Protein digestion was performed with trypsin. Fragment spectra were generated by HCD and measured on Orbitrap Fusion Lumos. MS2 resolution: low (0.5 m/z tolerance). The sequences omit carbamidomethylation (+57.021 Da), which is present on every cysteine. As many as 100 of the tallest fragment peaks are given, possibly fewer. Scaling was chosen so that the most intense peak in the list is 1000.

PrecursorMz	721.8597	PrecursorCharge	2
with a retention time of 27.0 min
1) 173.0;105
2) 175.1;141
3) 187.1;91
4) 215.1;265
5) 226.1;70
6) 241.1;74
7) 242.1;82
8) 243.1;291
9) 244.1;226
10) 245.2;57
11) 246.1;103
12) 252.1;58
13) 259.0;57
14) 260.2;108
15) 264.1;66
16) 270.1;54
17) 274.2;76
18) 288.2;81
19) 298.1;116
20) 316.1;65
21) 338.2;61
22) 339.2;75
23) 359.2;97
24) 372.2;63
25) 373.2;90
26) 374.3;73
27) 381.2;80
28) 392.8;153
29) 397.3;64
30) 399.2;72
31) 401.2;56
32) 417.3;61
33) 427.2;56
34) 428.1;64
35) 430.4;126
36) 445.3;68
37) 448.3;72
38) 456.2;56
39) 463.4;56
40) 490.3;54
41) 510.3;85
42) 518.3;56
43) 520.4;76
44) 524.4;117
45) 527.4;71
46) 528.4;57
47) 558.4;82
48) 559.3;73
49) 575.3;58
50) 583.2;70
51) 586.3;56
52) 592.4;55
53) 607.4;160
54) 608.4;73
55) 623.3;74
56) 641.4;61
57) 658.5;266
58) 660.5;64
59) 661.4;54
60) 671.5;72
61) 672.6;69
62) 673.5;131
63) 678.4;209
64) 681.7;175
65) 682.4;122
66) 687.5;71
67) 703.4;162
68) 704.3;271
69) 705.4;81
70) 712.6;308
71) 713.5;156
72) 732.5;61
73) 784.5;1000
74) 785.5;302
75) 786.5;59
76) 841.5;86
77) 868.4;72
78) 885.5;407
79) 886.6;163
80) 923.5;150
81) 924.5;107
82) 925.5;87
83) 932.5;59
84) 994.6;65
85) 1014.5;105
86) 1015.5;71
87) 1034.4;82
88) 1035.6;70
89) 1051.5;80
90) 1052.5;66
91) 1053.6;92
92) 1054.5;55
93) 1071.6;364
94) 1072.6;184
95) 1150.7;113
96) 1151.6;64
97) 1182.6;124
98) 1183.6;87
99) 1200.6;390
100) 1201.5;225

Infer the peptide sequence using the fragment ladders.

Precursor neutral mass is 1441.705 Da (m/z 721.8597, charge state 2+).

The y ions, taken from the C-terminus, build up from water plus a proton (19.018):
y1 175.1: +156.1 = R
y2 288.2: +113.1 = L/I
y3 359.2: +71.0 = A
y4 430.4: +71.2 = A
y5 559.3: +128.9 = E
y6 687.5: +128.2 = K/Q
y7 784.5: +97.0 = P
y8 885.5: +101.0 = T
y9 1014.5: +129.0 = E
y10 1071.6: +57.1 = G
y11 1200.6: +129.0 = E
Gap from the last y ion to MH+: 242.1 = perhaps E + L/I, or K/Q + N (order unknown)

Stepping through the b ions from the N-terminus, beginning from a proton (1.007):
b2 243.1: +242.1 = perhaps E + L/I, or K/Q + N (order unknown)
b3 372.2: +129.1 = E
b(n) 558.4: +186.2 = perhaps W, or A + D, or E + G, or S + V (order unknown)

These steps get as far as {242.1}EGETP(K/Q)EAALR, leaving the gaps open. I and L are not distinguished.

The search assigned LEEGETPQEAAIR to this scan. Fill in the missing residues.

LE weighs 242.127, for the gap of 242.1.
Whole peptide: calculated 1441.705 Da, measured 1441.705.

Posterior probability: 99%
Peak annotations:
175.1: y1
215.1: a2
243.1: b2
288.2: y2
359.2: y3
372.2: b3
392.8: y7^2
401.2: a4
430.4: y4
558.4: b5
559.3: y5
641.4: b6-H2O
687.5: y6
712.6: parent-H2O^2
784.5: y7
785.5: y7 isotope
885.5: y8
886.6: y8 isotope
1014.5: y9
1015.5: y9 isotope
1053.6: y10-H2O
1071.6: y10
1072.6: y10 isotope
1200.6: y11
1201.5: y11 isotope